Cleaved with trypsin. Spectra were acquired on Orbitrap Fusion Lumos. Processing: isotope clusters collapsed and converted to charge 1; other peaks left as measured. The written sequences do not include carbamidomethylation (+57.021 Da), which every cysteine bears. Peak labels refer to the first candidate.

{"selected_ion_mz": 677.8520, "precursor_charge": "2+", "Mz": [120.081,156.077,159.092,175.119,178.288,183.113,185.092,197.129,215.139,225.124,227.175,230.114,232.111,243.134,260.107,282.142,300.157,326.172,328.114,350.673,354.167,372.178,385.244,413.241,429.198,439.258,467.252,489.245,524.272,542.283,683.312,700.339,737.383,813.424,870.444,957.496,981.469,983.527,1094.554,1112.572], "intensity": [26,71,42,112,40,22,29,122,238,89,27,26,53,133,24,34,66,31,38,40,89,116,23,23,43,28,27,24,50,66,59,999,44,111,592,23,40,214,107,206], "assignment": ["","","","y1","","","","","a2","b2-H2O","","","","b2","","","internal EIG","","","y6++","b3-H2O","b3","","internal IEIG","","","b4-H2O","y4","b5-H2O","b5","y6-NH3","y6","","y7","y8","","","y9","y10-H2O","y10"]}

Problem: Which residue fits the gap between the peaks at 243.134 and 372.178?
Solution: The gap amounts to 129.044; the matching residue is glutamate (E) at residue mass 129.043.

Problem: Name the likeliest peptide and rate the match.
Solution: EIEIGIPNAQDR 0.99

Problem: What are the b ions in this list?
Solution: b2, b3 and b5.

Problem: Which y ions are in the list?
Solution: y1, y4, y6, y7, y8, y9 and y10.

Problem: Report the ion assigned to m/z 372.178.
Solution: m/z 372.178 is b3: the first 3 residues (EIE), charge 1+.